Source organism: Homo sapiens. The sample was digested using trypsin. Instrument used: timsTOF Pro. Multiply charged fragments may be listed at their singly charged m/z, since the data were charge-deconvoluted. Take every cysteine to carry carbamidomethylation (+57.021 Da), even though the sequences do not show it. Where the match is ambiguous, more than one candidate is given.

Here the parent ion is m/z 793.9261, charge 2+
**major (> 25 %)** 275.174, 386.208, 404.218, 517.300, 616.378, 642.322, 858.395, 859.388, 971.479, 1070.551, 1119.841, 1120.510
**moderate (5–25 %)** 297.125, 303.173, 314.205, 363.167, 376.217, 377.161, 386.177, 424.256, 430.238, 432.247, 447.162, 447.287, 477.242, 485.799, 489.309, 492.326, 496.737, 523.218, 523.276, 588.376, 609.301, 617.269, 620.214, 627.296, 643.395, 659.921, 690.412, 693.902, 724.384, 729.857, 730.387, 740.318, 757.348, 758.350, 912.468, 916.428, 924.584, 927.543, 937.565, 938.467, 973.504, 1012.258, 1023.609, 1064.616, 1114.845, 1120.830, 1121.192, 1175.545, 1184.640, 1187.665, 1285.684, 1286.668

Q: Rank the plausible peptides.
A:
* (+26)-LYTLVLTDPDAPSR: 90%

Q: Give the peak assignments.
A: 642.322 -> y6, 404.218 -> b3, 971.479 -> y9, 517.300 -> b4, 616.378 -> b5, 386.208 -> b3-H2O, 858.395 -> y8, 275.174 -> a2, 1070.551 -> y10, 489.309 -> a4, 588.376 -> a5, 430.238 -> y4, 724.384 -> y13^2, 757.348 -> y7, 477.242 -> y9-H2O^2, 740.318 -> y7-NH3, 376.217 -> a3, 303.173 -> b2, 314.205 -> internal-TLV